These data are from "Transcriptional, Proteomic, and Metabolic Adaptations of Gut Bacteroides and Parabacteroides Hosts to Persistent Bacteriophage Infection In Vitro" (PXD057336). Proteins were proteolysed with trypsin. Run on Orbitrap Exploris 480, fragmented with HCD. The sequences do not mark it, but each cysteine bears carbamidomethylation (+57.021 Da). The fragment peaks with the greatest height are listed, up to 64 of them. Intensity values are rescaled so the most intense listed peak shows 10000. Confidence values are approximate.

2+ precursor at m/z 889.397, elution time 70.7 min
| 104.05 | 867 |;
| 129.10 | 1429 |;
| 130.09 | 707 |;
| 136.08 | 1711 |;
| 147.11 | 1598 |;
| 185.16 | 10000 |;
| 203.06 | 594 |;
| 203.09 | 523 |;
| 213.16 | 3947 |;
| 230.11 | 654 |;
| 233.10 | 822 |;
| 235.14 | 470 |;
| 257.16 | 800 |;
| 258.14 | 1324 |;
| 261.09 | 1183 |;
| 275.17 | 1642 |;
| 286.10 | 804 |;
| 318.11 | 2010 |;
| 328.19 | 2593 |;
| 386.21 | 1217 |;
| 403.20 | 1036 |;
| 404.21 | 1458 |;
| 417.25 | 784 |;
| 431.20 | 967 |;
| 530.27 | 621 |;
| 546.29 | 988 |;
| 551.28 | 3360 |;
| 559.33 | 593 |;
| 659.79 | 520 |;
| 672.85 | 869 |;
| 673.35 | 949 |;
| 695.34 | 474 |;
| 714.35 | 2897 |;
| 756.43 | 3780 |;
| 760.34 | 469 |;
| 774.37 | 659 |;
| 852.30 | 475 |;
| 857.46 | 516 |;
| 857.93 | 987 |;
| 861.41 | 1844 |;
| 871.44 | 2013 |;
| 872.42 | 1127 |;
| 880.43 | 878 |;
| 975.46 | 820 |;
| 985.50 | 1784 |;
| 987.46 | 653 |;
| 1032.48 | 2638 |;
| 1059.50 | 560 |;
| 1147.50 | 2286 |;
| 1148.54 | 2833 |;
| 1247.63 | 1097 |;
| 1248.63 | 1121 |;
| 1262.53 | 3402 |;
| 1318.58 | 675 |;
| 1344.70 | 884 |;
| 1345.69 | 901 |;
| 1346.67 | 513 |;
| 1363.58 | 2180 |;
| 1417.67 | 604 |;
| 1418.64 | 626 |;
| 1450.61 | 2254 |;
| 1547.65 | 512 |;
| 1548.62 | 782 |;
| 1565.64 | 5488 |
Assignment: LVDSTDDGNFYFEQK [near certain, 99%]
Modifications: none | Chemical formula: C79H112N18O29 | Intensity explained: 59% | Bond coverage: 13 of 14 | Measured neutral mass: 1776.779 Da | Stretches of unproven order: L1-V2
Annotation:
mz,ion
147.11,y1
275.17,y2
404.21,y3
551.28,y4
714.35,y5
861.41,y6
975.46,y7
1032.48,y8
1147.50,y9
1262.53,y10
1363.58,y11
1450.61,y12
1565.64,y13
213.16,b2
328.19,b3
129.10,y1-H2O
130.09,y1-NH3
257.16,y2-H2O
258.14,y2-NH3
386.21,y3-H2O
1548.62,y13-NH3
185.16,a2
203.06,internal DS
136.08,imm(Y)
Probable co-eluting peptide: MEGLVQADKCEGVVYNDPIEAAQK/3 at m/z 888.76, with b2 261.09, b3 318.11, b4 431.20, b5 530.27, y5 546.29, y7 756.43, y9 985.50, y11 1247.63, b12 1318.58